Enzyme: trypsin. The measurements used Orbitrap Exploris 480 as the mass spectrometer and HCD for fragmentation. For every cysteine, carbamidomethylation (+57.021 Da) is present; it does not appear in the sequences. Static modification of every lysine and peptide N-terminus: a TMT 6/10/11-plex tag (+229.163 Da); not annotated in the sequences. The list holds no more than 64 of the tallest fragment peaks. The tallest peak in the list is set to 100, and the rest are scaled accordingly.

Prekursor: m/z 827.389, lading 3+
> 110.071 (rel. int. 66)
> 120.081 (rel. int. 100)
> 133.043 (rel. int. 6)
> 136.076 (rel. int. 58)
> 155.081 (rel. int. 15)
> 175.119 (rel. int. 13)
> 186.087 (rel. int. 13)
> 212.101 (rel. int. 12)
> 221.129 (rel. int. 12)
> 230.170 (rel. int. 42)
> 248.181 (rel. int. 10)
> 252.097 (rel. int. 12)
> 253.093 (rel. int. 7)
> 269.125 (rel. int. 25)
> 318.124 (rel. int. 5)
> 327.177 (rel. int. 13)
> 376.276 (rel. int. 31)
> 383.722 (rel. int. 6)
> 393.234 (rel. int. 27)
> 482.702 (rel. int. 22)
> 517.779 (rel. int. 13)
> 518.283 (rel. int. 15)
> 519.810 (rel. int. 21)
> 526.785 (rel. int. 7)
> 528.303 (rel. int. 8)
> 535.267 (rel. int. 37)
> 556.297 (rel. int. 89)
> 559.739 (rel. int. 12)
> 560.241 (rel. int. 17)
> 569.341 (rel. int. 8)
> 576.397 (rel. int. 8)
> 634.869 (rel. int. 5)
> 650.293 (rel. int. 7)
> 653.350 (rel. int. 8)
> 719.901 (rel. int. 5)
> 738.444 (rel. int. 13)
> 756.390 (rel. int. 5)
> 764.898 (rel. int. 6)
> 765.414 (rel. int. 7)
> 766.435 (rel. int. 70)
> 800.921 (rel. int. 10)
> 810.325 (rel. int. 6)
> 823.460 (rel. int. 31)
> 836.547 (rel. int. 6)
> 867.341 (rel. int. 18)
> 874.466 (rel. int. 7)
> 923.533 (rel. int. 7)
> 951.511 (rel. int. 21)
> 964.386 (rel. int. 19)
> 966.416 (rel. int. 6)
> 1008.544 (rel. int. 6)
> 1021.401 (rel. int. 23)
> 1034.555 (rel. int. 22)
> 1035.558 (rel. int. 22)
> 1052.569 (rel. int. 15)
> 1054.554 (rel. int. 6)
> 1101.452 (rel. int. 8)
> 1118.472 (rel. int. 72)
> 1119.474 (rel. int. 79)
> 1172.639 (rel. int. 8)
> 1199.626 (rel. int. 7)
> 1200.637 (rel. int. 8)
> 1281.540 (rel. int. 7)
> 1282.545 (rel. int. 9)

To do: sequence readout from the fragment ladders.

The neutral mass is 2479.145 Da for the 3+ precursor at m/z 827.389.

The y series goes from the C-terminus, and its starting value is water plus a proton (19.018):
y1 175.119: +156.101 = R
y? 535.267: +360.148 = residues not identified by this step
y? 650.293: +115.026 = D
y? 810.325: +160.032 = C(+57.02)
y? 867.341: +57.016 = G
y? 964.386: +97.045 = P
y? 1118.472: +154.086 = a gap consistent with G + P
y? 1281.540: +163.068 = Y
Mass difference, last y ion to MH+: 1198.61 = residues not identified by this step

The b series goes from the N-terminus, and its starting value is a proton (1.007):
b1 393.234: +392.227 = Y with the terminal +229.16
b2 556.297: +163.063 = Y
b3 653.350: +97.053 = P
b4 766.435: +113.085 = L/I
b5 823.460: +57.025 = G
b6 951.511: +128.051 = Q
b7 1052.569: +101.058 = T
b8 1199.626: +147.057 = F

Partial sequence: YYPLGQTFY[gap 154.086]PGCD[gap 360.148]R. L stands for leucine or isoleucine, which have the same mass.

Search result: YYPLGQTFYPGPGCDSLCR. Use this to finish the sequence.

The gap of 154.086 is PG, calculated 154.074.
The gap of 360.148 is SLC[Carbamidomethyl], calculated 360.147.
Calculated mass 2479.150 Da; observed 2479.145 Da.

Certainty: 99%
Peaks accounted for: imm(F) at 120.081, imm(C(cam)) at 133.043, imm(Y) at 136.076, internal PG at 155.081, y1 at 175.119, internal GQ at 186.087, internal GPG at 212.101, tag ion at 230.170, y2-17 at 318.124, b1 at 393.234, y8^2 at 482.702, a2 at 528.303, y4 at 535.267, b2 at 556.297, y10^2 at 559.739, y10^2 iso1 at 560.241, y5 at 650.293, b3 at 653.350, b4 at 766.435, y6 at 810.325, b5 at 823.460, y7 at 867.341, b6 at 951.511, y8 at 964.386, b7-18 at 1034.555, b7-18 iso1 at 1035.558, b7 at 1052.569, y10-17 at 1101.452, y10 at 1118.472, y10 iso1 at 1119.474, b8 at 1199.626, b8 iso1 at 1200.637, y11 at 1281.540, y11 iso1 at 1282.545